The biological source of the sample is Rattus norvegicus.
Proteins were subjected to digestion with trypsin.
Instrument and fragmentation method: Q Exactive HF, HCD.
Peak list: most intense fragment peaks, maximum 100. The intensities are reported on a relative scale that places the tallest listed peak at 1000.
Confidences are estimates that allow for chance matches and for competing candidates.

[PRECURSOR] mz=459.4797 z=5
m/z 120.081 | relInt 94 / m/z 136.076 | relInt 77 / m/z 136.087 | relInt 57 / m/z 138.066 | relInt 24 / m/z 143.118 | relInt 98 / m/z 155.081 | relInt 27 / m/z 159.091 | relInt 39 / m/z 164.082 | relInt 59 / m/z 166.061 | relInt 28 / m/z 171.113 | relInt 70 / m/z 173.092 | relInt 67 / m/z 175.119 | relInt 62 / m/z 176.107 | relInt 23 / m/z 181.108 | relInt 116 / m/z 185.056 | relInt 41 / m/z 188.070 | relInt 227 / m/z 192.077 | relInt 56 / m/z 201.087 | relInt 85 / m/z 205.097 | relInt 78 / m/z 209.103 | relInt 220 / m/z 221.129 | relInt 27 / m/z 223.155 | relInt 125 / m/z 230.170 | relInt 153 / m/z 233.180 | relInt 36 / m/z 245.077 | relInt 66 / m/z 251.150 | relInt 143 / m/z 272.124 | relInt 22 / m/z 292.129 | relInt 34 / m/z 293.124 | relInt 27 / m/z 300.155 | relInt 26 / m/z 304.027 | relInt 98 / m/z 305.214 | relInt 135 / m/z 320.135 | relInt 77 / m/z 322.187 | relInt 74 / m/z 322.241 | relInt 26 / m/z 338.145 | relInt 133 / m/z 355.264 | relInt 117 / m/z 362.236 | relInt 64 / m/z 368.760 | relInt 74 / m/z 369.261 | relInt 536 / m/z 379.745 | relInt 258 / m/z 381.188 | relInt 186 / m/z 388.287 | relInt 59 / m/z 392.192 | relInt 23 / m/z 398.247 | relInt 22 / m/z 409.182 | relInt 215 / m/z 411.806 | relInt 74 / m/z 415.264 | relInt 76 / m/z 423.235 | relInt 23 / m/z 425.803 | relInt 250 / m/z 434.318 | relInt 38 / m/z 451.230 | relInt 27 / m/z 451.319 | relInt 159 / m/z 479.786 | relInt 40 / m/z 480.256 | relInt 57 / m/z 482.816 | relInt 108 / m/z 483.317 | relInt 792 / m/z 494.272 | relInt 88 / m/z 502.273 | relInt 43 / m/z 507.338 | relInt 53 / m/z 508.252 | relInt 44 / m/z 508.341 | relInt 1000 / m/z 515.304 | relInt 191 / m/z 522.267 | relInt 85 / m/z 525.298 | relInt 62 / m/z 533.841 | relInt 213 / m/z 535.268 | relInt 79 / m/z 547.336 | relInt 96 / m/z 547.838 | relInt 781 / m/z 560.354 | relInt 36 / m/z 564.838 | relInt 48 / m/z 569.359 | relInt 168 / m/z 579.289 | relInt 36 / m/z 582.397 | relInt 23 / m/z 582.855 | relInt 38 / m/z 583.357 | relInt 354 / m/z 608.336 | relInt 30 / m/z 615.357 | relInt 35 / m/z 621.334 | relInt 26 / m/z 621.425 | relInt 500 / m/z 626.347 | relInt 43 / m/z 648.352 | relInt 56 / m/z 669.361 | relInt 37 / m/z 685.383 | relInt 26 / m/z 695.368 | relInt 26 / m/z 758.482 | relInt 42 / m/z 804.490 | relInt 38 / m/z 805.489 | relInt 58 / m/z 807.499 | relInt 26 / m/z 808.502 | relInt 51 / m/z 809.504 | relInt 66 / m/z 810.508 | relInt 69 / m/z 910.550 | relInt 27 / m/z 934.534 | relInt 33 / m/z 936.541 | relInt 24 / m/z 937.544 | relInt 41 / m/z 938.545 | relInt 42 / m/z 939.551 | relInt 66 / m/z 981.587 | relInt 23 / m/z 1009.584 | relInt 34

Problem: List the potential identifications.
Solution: [+304.2071]-K[+304.2071]LDEAVAEAHLGK[+304.2071]
Match confidence: confident

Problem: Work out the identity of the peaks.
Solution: 143.118 [int(AV-CO)], 171.113 [int(AV)], 173.092 [int(EA-CO)], 181.108 [int(AH-CO)], 201.087 [int(EA)], 209.103 [int(AH)], 223.155 [int(HL-CO)], 245.077 [int(DE)], 251.150 [int(HL)], 272.124 [int(AEA)], 300.155 [int(EAV)], 305.214 [whole tag], 320.135 [int(EAH-H2O)], 322.187 [int(AHL)], 338.145 [int(EAH)], 369.261 [b1++], 379.745 [y4++], 409.182 [int(AEAH)], 415.264 [y5++], 425.803 [b2++], 451.230 [int(EAHL)], 451.319 [y1], 479.786 [y6++], 483.317 [b3++], 508.341 [y2], 515.304 [y7++], 547.838 [b4++], 564.838 [y8++], 583.357 [b5++], 621.425 [y3], 758.482 [y4]